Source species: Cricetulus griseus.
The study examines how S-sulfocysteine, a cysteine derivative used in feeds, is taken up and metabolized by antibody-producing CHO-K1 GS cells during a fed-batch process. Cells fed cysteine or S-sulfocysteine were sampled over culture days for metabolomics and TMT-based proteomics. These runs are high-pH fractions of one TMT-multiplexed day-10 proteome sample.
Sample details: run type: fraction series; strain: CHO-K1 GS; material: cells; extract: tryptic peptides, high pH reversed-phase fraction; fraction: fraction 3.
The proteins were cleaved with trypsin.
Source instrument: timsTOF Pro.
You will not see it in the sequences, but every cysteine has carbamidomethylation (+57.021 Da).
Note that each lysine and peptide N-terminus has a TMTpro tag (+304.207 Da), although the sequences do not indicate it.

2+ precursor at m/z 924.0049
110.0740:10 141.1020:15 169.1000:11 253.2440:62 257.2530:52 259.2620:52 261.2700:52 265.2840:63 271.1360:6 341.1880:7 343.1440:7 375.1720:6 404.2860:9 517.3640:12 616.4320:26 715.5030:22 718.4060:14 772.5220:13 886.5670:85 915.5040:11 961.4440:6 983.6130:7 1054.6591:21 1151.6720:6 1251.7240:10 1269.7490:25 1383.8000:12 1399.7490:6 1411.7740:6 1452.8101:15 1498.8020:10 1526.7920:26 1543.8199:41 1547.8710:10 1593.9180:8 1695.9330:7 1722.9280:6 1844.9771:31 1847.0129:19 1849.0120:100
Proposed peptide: VIVVGNPANTNCLTA (prob. 99%)
Formula: C73[13C]7H136N20[15N]2O25S
Precursor error: +0.5 ppm
Intensity explained: 37%
Bond coverage: 11 of 14
Protein's organism: Cricetulus griseus
Neutral mass: 1845.995 Da
Assigned peaks: 961.4440 y9 | 404.2860 b1 | 517.3640 b2 | 616.4320 b3 | 715.5030 b4 | 772.5220 b5 | 886.5670 b6 | 983.6130 b7 | 1054.6591 b8 | 1269.7490 b10 | 1383.8000 b11 | 1543.8199 b12 | 1151.6720 b9-NH3 | 1251.7240 b10-H2O | 1526.7920 b12-NH3 | 915.5040 precursor-NH3^2 | 375.1720 int CLT